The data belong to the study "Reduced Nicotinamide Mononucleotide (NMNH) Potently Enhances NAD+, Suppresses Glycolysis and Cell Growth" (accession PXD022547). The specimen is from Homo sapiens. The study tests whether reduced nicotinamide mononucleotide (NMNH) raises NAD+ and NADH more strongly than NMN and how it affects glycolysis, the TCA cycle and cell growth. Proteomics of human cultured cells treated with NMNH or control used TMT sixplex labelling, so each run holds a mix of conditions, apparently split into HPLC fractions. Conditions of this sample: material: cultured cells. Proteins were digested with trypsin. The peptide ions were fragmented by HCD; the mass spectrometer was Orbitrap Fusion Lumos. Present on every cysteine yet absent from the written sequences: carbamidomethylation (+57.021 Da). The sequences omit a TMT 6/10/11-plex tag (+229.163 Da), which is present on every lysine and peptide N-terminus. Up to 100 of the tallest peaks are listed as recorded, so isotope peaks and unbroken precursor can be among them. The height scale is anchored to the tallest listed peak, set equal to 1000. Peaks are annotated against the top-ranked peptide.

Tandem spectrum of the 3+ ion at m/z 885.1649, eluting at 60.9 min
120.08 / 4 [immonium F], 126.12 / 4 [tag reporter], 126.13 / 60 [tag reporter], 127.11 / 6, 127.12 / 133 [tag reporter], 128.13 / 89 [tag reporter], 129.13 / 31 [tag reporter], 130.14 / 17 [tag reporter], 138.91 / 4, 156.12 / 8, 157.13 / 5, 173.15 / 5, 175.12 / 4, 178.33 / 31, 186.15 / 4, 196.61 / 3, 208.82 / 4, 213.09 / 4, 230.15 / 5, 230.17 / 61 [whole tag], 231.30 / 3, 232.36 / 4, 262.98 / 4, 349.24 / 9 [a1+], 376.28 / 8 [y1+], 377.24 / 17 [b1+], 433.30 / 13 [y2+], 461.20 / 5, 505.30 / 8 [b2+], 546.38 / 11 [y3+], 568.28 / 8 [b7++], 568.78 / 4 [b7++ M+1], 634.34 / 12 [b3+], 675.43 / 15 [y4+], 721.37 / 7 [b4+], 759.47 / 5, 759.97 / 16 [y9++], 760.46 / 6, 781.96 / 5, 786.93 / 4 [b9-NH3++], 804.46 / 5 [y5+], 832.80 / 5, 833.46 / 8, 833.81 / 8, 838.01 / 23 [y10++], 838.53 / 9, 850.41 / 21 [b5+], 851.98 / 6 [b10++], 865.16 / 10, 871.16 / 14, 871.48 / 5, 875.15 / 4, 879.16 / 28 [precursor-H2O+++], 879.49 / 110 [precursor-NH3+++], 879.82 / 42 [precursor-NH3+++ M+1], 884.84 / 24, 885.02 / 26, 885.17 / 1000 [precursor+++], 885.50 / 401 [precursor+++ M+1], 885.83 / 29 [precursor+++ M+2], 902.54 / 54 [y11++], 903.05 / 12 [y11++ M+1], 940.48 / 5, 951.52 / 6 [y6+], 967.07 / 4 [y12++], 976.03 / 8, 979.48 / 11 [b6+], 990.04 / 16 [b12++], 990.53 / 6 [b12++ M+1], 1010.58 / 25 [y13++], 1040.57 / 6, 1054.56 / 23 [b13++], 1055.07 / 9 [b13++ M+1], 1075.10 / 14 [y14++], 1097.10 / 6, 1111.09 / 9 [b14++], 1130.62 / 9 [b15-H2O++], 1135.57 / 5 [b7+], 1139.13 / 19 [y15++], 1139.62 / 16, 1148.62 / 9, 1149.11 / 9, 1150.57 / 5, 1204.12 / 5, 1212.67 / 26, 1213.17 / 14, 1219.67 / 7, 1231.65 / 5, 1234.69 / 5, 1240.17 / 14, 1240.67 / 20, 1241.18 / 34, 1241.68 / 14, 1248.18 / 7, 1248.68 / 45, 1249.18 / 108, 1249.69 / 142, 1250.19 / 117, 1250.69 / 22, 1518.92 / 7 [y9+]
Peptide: FQESEERPKLFEELGK
Est. probability: 0.99
Calculated mass: 2652.4732 Da; Mass error: -0.1 ppm; Order taken from the database: P8-L10